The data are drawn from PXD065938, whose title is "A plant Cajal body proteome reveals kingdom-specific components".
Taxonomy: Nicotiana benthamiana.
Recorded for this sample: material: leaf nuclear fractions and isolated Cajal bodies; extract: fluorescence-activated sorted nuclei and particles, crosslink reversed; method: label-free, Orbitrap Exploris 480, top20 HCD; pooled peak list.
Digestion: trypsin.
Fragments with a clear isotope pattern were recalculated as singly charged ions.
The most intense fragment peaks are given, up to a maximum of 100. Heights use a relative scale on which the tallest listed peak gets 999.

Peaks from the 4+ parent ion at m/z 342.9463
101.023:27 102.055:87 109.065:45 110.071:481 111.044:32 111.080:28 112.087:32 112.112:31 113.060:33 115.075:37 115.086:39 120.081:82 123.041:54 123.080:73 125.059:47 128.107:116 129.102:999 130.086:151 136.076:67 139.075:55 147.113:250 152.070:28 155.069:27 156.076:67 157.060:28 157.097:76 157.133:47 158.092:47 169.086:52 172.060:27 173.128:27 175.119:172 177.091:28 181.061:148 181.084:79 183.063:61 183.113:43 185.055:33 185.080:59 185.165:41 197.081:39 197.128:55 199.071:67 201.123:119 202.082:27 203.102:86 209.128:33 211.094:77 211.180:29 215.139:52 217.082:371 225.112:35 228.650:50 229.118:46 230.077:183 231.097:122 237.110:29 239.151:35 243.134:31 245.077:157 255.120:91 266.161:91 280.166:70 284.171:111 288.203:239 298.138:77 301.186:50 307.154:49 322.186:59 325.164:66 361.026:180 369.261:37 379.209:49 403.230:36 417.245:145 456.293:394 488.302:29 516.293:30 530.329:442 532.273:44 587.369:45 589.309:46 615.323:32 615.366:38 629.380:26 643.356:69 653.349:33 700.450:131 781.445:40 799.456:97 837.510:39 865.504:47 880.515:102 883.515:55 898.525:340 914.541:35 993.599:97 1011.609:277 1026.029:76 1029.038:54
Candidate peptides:
  LDELVRPYVHK (prob. 99%)
PTMs: none | Molecular formula: C63H101N17O17 | Precursor mass error: -0.0 ppm | Matched intensity: 35% | Backbone bonds with an ion: 7 of 10 | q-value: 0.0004 | Neutral mass: 1367.756 Da | Residues whose order the peaks leave open: L1-D2, P7-V9
Marked peaks: 147.113 -> y(1), 284.171 -> y(2), 643.356 -> y(5), 799.456 -> y(6), 898.525 -> y(7), 1011.609 -> y(8), 229.118 -> b(2), 129.102 -> y(1)-H2O, 130.086 -> y(1)-NH3, 266.161 -> y(2)-H2O, 403.230 -> b(7)-H2O++, 201.123 -> a(2), 369.261 -> internal LVR, 516.293 -> internal VRPY, 102.055 -> immonium E, 110.071 -> immonium H, 112.087 -> immonium R-NH3, 136.076 -> immonium Y